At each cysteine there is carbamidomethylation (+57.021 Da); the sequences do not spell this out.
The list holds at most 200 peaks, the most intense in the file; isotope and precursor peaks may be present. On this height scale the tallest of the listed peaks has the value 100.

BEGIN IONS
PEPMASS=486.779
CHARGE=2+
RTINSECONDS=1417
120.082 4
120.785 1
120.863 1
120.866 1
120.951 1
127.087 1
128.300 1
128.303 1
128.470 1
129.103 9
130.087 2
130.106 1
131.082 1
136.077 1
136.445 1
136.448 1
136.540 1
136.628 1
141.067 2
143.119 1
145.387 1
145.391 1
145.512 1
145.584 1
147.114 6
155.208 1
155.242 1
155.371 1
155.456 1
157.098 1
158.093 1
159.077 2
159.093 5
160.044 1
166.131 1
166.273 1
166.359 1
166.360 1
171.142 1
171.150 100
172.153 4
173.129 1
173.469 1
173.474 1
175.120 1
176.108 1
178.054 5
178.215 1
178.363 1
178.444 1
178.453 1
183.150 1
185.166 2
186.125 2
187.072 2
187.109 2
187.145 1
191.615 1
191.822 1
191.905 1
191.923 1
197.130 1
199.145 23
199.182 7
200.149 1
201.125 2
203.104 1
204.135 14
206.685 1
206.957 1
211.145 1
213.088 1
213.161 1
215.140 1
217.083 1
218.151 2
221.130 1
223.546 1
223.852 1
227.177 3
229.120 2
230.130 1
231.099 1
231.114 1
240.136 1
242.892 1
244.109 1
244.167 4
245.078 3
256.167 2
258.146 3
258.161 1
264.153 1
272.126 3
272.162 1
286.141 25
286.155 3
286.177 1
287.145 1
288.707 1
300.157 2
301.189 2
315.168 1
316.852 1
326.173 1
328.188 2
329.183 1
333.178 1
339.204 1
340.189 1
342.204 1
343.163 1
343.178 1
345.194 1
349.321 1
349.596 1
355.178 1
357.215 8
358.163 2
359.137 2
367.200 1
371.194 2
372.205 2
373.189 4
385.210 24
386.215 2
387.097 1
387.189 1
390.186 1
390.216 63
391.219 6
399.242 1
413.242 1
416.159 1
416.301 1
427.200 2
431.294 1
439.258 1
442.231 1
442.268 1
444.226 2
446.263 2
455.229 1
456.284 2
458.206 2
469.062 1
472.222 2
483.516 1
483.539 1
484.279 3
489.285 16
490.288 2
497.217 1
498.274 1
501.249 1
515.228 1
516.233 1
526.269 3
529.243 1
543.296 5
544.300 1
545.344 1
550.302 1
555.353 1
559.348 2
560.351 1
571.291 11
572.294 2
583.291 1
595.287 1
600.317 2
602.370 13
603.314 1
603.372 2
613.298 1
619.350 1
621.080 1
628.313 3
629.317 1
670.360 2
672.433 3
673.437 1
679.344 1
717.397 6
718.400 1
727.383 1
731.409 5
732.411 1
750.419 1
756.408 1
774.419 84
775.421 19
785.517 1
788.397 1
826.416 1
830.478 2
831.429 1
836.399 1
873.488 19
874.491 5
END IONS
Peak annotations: y1 +K (147.114), y2 +G (204.135), y3 +W (390.216), y4 +V (489.285), y5 +I (602.370), y6 +D (717.397), y7 +G (774.419), y8 +V (873.488), b2 +VV (199.145), b3 +G (256.167), b4 +D (371.194), b5 +I (484.279), y1-H2O (129.103), y1-NH3 (130.087), y2-H2O (186.125), y2-NH3 (187.109), y3-H2O (372.205), y3-NH3 (373.189), y7-H2O (756.408), a2 (171.150), a5 (456.284), int VG (157.098), int IV-CO (185.166), int DI-CO (201.125), int IV (213.161), int DI (229.120), int WG (244.109), int VW-CO (258.161), int VGD (272.126), int GDI (286.141), int VW (286.155), int DIV (328.188), int VWG (343.178), int VGDI (385.210), int IVW (399.242), immonium W (159.093), y1-H2O 13C (130.106), a2 13C (172.153), b2 13C (200.149), int GDI 13C (287.145), int VGDI 13C (386.215), y3 13C (391.219), y4 13C (490.288), y5 13C (603.372), y6 13C (718.400), y7 13C (775.421), y8 13C (874.491)
Candidates:
  VVGDIVWGK, 99%
Mods: none
Chemical formula: C46H73N11O12
Backbone bonds with an ion: 8 of 8
Neutral mass: 971.543 Da

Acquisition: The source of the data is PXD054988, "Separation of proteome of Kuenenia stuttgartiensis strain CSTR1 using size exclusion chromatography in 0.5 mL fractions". Sample source (organism): Candidatus Kuenenia stuttgartensis. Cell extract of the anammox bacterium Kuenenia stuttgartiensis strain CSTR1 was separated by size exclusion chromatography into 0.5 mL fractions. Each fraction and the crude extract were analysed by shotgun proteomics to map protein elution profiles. Conditions of this sample: run type: fraction series; strain: CSTR1; material: cell extract; extract: size exclusion fraction F3 (0.5 mL); fraction: F3. Cleavage enzyme: trypsin. Mass spectrometer: Orbitrap Fusion. Fragmentation method: HCD.